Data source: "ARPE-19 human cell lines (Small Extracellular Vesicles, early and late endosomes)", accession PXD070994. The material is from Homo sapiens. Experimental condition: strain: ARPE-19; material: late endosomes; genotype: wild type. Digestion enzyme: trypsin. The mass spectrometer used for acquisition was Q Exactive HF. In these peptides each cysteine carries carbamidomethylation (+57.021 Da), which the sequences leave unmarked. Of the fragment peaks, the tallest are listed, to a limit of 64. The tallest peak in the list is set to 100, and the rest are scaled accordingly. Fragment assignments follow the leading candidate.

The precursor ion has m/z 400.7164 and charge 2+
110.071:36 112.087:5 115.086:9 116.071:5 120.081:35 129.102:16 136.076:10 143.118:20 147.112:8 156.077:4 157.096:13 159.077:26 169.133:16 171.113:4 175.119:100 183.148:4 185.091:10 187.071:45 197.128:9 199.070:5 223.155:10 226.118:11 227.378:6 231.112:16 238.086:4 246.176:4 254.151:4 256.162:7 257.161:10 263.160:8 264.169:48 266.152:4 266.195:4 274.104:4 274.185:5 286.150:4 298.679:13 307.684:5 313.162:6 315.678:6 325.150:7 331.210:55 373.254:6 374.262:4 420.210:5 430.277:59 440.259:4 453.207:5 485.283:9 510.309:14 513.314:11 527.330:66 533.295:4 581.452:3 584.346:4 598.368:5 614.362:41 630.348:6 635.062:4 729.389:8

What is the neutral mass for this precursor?
Multiplying (m/z − 1.00728) by 2 gives a neutral mass of 799.418 Da.

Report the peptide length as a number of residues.
8 residues long.

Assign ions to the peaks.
{"y1": 175.119, "y2": 274.185, "y3": 331.210, "y4": 430.277, "y5": 527.330, "y5^2+": 264.169, "y6": 614.362, "y6^2+": 307.684, "y7": 729.389, "b2": 187.071, "b3": 274.104, "y2-NH3": 257.161, "y5-NH3": 510.309, "y6-H2O^2+": 298.679, "a2": 159.077, "int VG-CO": 129.102, "int VG": 157.096, "int PV-CO": 169.133, "int SP": 185.091, "int PV": 197.128, "int PVG": 254.151, "imm R-NH3": 112.087}

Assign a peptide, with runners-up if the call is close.
ADSPVGVR
Probability correct: 99%
Runners-up: none

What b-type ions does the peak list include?
b2 and b3.